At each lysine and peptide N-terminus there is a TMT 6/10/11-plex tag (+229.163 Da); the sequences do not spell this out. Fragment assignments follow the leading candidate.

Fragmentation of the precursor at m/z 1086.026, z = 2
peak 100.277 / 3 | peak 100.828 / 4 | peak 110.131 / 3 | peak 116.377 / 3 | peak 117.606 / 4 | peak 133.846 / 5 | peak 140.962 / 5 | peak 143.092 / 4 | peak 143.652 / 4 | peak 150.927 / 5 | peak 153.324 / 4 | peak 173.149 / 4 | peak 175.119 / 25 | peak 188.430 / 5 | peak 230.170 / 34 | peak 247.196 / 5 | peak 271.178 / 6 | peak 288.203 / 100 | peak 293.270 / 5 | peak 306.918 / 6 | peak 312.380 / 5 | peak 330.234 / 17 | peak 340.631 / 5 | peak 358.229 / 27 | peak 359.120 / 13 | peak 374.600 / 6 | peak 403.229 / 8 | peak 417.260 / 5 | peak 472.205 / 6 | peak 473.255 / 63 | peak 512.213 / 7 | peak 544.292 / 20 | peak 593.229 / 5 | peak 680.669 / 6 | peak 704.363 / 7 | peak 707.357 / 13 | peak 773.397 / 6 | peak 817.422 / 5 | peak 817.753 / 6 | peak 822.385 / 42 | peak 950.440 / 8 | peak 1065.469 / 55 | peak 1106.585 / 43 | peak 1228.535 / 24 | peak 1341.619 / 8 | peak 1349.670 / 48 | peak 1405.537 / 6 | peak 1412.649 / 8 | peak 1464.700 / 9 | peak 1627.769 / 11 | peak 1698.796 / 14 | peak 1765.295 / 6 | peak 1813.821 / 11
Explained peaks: y2 (288.203) | b2 (473.255) | b8 (1065.469) | y12 (1349.670) | y9 (1106.585) | b5 (822.385) | intact tag (230.170) | b1 (358.229) | y1 (175.119) | b9 (1228.535) | b3 (544.292) | a1 (330.234) | y15 (1698.796) | internal-NED (359.120) | b4 (707.357) | y14 (1627.769) | y16 (1813.821) | y13 (1464.700) | b11 (1412.649) | b10 (1341.619) | y3 (403.229) | b7 (950.440) | internal-LNED (472.205) | y2-NH3 (271.178)
Matches:
  QDAYDGADYIALNEDLR, likely, 65%
  QDAYDGADYLALNEDLR, unlikely, 35%
The sequence fits with Ile and with Leu.
Observed mass: 2170.037 Da

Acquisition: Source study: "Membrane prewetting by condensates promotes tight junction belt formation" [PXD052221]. The sample analysed here came from Canis lupus familiaris. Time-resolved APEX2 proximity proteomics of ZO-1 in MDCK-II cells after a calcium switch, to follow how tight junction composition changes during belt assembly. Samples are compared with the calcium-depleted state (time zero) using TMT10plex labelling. Recorded for this sample: strain: MDCK-II. Proteins were cut into peptides with trypsin. MS used: Orbitrap Fusion Lumos.